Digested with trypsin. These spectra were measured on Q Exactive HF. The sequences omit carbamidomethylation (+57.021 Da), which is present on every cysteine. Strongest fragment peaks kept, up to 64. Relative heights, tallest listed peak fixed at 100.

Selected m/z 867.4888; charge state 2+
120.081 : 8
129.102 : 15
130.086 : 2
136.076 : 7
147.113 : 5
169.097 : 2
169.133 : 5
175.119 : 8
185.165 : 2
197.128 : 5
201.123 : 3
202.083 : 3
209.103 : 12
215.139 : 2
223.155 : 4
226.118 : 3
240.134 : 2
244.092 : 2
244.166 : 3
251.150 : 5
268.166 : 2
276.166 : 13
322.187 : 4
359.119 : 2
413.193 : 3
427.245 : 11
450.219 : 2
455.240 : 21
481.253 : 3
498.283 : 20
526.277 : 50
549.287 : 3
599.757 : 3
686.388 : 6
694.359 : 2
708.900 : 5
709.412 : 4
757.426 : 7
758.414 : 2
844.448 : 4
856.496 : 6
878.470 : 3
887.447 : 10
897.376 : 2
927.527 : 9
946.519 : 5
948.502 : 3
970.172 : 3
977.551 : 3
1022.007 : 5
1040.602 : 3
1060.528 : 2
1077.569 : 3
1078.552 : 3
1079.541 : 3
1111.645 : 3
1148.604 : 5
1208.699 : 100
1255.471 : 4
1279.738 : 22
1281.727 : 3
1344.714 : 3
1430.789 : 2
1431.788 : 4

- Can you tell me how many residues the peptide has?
  17 amino acid residues.

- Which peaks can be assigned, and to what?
  y1 175.12; y2 276.17; y6 686.39; y7 757.43; y8 856.50; y9 927.53; y10 1040.60; y11 1111.65; y12 1208.70; y13 1279.74; y14(2+) 708.90; b4 455.24; b5 526.28; b10 977.55; a4 427.25; a5 498.28; internal AP 169.10; internal HA 209.10; internal LH-CO 223.16; internal APA 240.13; internal LH 251.15; internal VAP 268.17; internal LHA 322.19; imm. F 120.08

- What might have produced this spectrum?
  GFLHAPALAVAPAIETR
Chance of being right: 99%

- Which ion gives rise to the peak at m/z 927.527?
  m/z 927.527 is assigned as y9, that is, the last 9 residues (AVAPAIETR), charge 1+.

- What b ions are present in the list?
  b4, b5 and b10.

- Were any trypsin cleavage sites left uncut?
  No, none.

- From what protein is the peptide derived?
  Uncharacterized protein (A0A7M7IQC2), residues 19 to 35.